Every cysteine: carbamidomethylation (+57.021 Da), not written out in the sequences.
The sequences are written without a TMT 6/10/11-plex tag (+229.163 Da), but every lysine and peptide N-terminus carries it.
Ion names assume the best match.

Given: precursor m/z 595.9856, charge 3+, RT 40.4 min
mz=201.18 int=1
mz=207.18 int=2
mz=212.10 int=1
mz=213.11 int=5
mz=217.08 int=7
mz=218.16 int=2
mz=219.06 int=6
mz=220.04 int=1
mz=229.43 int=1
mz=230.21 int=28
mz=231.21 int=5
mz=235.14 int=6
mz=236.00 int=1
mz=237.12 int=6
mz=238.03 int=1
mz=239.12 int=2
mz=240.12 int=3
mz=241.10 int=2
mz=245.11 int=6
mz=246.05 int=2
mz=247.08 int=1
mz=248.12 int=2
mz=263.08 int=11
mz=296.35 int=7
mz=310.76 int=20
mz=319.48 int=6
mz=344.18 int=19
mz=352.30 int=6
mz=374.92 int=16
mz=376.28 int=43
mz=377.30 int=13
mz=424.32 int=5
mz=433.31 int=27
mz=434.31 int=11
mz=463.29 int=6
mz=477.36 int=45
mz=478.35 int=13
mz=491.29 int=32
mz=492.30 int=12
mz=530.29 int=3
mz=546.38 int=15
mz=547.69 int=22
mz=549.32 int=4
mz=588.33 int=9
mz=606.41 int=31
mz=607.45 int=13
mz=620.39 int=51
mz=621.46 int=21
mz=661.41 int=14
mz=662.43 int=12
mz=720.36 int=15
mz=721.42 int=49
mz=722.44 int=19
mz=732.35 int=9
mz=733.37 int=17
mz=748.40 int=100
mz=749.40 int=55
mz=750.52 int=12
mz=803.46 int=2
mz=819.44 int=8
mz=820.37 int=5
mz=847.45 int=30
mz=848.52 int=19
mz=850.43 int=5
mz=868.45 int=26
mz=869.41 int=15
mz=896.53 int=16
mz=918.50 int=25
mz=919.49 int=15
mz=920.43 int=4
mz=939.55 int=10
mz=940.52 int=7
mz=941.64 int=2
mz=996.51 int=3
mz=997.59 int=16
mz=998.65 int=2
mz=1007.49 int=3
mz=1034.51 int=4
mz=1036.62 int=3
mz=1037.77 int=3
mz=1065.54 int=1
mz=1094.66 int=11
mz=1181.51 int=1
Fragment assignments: 376.28 = y1, 477.36 = y2, 239.12 = y2++, 606.41 = y3, 721.42 = y4, 868.45 = y5, 939.55 = y6, 344.18 = b1, 491.29 = b2, 620.39 = b3, 310.76 = b3++, 748.40 = b4, 374.92 = b4++, 847.45 = b5, 424.32 = b5++, 918.50 = b6, 1065.54 = b7, 588.33 = y3-H2O, 850.43 = y5-H2O, 463.29 = a2, 720.36 = a4, 377.30 = y1 isotope, 478.35 = y2 isotope, 492.30 = b2 isotope, 607.45 = y3 isotope, 621.46 = b3 isotope, 722.44 = y4 isotope, 749.40 = b4 isotope, 848.52 = b5 isotope, 869.41 = y5 isotope, 919.49 = b6 isotope, 940.52 = y6 isotope
Best candidate: NFEQVAFDETK
How sure: 99%
Modified residues: only the fixed ones; Precursor error: -0.0 ppm; From protein: Protein disulfide-isomerase A2 (Pdia2, D3Z6P0); Position in protein: 400-410; Organism: Mus musculus; Precursor neutral mass: 1784.935 Da

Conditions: The sample was sourced from Mus musculus. Proteolysis: trypsin. MS/MS acquired on Orbitrap Eclipse. Fragments were measured at unit resolution, so match them within 0.5 m/z.